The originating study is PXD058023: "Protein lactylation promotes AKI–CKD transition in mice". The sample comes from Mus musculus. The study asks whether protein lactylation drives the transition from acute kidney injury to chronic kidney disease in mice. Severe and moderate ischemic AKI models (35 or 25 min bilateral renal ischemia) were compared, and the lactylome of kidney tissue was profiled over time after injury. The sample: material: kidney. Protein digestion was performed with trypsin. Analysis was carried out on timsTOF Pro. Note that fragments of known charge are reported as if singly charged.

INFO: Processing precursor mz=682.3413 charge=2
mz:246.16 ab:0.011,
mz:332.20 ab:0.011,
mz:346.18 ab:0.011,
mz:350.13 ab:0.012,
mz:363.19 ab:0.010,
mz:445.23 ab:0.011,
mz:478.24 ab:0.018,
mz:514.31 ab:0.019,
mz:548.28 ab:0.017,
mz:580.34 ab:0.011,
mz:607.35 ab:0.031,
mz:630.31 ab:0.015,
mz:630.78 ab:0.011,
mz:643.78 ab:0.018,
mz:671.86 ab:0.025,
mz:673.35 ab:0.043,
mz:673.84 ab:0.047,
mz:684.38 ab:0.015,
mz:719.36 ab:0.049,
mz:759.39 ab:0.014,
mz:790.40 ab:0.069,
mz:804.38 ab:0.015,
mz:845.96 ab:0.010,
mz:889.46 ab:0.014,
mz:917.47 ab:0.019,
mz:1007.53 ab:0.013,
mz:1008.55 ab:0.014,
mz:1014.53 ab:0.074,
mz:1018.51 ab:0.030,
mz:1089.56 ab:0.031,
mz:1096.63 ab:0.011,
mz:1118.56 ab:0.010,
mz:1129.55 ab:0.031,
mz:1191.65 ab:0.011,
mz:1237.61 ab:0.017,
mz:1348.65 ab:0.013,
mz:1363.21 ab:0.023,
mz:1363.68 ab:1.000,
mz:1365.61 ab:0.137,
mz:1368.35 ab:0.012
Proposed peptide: unassigned
Observed mass: 1362.668 Da